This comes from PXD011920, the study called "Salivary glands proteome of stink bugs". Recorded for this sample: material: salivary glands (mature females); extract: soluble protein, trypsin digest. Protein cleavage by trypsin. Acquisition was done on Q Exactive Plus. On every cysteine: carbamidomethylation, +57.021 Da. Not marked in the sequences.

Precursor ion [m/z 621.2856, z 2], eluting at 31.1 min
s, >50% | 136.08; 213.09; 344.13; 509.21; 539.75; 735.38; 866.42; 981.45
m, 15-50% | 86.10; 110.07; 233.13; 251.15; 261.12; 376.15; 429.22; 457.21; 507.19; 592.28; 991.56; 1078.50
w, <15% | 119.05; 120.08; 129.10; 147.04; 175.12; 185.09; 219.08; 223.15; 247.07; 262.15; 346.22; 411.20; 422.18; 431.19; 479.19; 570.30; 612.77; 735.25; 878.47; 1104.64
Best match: YPDMILSCSR
Est. probability: 99%
Theoretical neutral mass: 1240.5580 Da; Explained intensity: 85%; Backbone bonds with an ion: 8 of 9; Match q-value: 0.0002
Explained peaks: {"Imm-L/I": 86.10, "Imm-Y": 136.08, "y1": 175.12, "internal PD-CO": 185.09, "internal PD": 213.09, "internal DM-CO": 219.08, "a2": 233.13, "internal DM": 247.07, "b2": 261.12, "y2": 262.15, "internal PDM": 344.13, "b3": 376.15, "y3": 422.18, "internal PDMI": 457.21, "a4": 479.19, "b4": 507.19, "y4": 509.21, "y9^2": 539.75, "internal PDMIL": 570.30, "p-NH3^2": 612.77, "y6": 735.38, "y7": 866.42, "y8": 981.45, "y9": 1078.50}